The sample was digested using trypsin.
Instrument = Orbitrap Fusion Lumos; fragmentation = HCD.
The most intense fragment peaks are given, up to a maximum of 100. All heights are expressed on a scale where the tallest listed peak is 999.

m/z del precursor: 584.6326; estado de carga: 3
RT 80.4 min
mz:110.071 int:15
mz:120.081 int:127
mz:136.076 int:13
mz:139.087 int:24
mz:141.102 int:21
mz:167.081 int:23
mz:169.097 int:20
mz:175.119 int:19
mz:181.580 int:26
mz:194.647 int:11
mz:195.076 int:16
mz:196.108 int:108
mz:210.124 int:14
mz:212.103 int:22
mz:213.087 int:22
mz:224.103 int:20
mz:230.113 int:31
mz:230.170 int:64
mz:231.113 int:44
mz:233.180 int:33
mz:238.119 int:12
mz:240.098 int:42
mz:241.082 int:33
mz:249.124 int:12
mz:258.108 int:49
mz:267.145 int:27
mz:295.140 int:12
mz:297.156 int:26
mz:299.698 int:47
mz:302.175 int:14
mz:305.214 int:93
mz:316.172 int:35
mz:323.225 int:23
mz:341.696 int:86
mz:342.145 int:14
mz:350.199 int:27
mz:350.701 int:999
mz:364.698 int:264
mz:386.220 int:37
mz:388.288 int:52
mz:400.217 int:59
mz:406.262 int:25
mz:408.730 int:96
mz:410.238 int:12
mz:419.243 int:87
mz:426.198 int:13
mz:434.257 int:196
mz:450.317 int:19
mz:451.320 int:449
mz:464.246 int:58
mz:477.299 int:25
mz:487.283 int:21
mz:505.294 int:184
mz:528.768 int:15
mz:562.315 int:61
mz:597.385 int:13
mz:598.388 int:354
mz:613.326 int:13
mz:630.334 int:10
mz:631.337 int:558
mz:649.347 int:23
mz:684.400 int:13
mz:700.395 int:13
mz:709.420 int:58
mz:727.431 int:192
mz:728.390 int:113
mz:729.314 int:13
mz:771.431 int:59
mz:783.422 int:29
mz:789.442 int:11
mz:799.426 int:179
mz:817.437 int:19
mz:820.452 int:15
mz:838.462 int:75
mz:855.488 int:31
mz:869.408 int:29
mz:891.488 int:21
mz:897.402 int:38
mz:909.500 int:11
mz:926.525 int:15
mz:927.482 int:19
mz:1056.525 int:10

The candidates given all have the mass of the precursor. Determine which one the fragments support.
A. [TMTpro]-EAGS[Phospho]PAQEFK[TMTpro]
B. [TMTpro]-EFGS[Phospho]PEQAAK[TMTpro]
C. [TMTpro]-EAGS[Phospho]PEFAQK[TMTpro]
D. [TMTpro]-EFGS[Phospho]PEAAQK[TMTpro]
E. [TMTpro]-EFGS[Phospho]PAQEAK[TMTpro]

Select A ([TMTpro]-EAGS[Phospho]PAQEFK[TMTpro]). In terms of matched b and y ions, the counts are 11 for A, 2 for B, 6 for C, 2 for D and 2 for E.

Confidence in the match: secure
Marked peaks: immonium F (120.081) | int PA-CO (141.102) | int PA (169.097) | int QE-CO (230.113) | int QE-H2O (240.098) | int QE (258.108) | int PAQ (297.156) | y2++ (299.698) | whole tag (305.214) | a1 (406.262) | y4-H2O++ (419.243) | int PAQE (426.198) | b1 (434.257) | y1 (451.320) | a2 (477.299) | b2-H2O (487.283) | b2 (505.294) | b3 (562.315) | y2 (598.388) | b4-H3PO4 (631.337) | y3-H2O (709.420) | y3 (727.431) | b5-H3PO4 (728.390) | b4 (729.314) | b6-H3PO4 (799.426) | y4-NH3 (838.462) | y4 (855.488) | a6 (869.408) | b6 (897.402) | y5-NH3 (909.500) | y5 (926.525) | b7-H3PO4 (927.482) | b8-H3PO4 (1056.525)